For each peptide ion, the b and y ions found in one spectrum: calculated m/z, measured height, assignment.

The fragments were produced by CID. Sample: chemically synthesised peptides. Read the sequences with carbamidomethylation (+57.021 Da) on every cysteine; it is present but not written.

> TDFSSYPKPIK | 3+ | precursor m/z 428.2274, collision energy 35
(147.1128 3) [y1],(179.1284 1) [y3^2+],(217.0819 98) [b2],(243.1759 1) [y4^2+],(260.1969 1) [y2],
(291.7023 5) [y5^2+],(357.2496 4) [y3],(364.1503 8) [b3],(373.2340 7) [y6^2+],(416.7500 64) [y7^2+],
(451.1823 3) [b4],(460.2660 73) [y8^2+],(485.3446 2) [y4],(512.2427 1) [b9^2+],(533.8002 999) [y9^2+],
(538.2144 2) [b5],(568.7848 3) [b10^2+],(582.3973 50) [y5],(591.3137 147) [y10^2+],(701.2777 1) [b6],
(745.4607 3) [y6],(798.3304 1) [b7],(832.4927 4) [y7],(919.5247 1) [y8],(926.4254 1) [b8]

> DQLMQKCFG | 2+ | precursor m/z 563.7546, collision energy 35
(223.1077 52) [y2],(244.0928 143) [b2],(256.1203 14) [y4^2+],(320.1496 28) [y5^2+],(357.1768 162) [b3],
(383.1384 81) [y3],(385.6698 55) [y6^2+],(442.2119 136) [y7^2+],(452.7044 129) [b7^2+],(488.2173 999) [b4],
(506.2411 342) [y8^2+],(511.2333 246) [y4],(526.2386 812) [b8^2+],(616.2759 92) [b5],(639.2919 98) [y5],
(744.3709 26) [b6],(770.3324 144) [y6],(883.4164 242) [y7],(904.4016 155) [b7],(1011.4750 10) [y8]

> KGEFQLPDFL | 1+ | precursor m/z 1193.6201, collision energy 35
(394.1973 3) [y3],(462.2347 36) [b4],(491.2500 103) [y4],(590.2933 56) [b5],(604.3341 54) [y5],
(703.3774 999) [b6],(732.3926 17) [y6],(800.4301 37) [b7],(879.4611 22) [y7],(915.4570 646) [b8],
(1008.5037 8) [y8],(1062.5255 557) [b9],(1065.5251 33) [y9]